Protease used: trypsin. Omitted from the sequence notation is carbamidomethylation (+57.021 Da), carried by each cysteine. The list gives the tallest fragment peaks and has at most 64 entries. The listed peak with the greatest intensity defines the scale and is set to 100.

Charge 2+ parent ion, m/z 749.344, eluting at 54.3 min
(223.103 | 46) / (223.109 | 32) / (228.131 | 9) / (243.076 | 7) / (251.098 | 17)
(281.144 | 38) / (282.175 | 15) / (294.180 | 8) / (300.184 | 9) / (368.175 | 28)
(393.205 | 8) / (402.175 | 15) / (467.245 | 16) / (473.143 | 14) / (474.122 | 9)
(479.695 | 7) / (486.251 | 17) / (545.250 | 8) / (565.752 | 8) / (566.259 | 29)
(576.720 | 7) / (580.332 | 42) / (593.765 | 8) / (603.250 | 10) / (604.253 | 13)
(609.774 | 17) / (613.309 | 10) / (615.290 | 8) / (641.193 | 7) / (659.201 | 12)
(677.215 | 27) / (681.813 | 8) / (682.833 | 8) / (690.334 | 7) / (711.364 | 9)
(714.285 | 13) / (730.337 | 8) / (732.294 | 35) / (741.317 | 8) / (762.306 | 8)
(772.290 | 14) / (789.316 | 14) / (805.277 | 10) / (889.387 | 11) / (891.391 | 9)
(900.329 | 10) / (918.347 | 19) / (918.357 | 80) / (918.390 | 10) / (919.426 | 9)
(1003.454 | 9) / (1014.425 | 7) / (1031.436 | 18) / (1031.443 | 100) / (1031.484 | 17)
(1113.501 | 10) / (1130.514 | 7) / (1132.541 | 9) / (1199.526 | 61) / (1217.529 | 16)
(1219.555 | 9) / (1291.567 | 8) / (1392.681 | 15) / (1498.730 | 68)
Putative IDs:
  LQCNSEGELVSYV, confident
Explained intensity: 45%
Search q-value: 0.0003
Neutral mass: 1496.673 Da
Residues the ladder does not order: L1-C3, N4-S5, Y12-V13
Assigned peaks: 281.144: y(2), 368.175: y(3), 402.175: b(3), 467.245: y(4), 580.332: y(5), 603.250: b(5), 714.285: b(6)-H2O, 732.294: b(6), 772.290: b(7)-NH3, 789.316: b(7), 900.329: b(8)-H2O, 918.357: b(8), 1014.425: b(9)-NH3, 1031.443: b(9), 1113.501: b(10)-NH3, 1130.514: b(10), 1199.526: b(11)-H2O, 1217.529: b(11)